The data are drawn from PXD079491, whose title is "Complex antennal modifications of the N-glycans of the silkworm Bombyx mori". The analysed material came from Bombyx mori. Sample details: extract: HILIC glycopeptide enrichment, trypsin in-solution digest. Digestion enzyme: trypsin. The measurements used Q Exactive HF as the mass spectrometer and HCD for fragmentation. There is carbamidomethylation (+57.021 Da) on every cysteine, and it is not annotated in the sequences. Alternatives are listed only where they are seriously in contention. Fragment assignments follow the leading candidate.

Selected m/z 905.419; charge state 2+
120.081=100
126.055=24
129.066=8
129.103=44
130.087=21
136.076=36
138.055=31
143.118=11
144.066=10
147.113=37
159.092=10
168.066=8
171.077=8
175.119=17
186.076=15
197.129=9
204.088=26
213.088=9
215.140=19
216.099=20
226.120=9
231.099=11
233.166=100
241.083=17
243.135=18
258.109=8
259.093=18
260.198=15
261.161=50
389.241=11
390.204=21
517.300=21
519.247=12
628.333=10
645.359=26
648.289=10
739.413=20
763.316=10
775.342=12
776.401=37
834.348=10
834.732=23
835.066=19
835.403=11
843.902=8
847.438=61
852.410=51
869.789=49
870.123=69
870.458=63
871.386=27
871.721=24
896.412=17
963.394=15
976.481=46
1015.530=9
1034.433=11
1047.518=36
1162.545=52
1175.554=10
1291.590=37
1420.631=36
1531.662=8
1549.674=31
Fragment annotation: 147.113: y1, 260.198: y2, 389.241: y3, 517.300: y4, 645.359: y5, 776.401: y6, 847.438: y7, 976.481: y8, 1047.518: y9, 1162.545: y10, 1291.590: y11, 1420.631: y12, 1549.674: y13, 775.342: y13++, 261.161: b2, 390.204: b3, 519.247: b4, 648.289: b5, 763.316: b6, 834.348: b7, 963.394: b8, 1034.433: b9, 129.103: y1-H2O, 130.087: y1-NH3, 628.333: y5-NH3, 1531.662: y13-H2O, 233.166: a2, 896.412: p-H2O++, 215.140: internal-LE-CO, 231.099: internal-EE-CO, 241.083: internal-EE-H2O, 243.135: internal-LE, 258.109: internal-QE, 259.093: internal-EE, 120.081: immonium F
Match: FLEEEDAEAMQQELK - very high, 99%
Mods: none | Calculated mass: 1808.8138 Da | Intensity explained: 61% | Bonds covered: 13 of 14 | Protein: Troponin C 25D (732982, Q1HPU3) | Location: 75-89 | Organism: Bombyx mori | Cleavage: one end was not made by the enzyme | Residues whose order the peaks leave open: F1-L2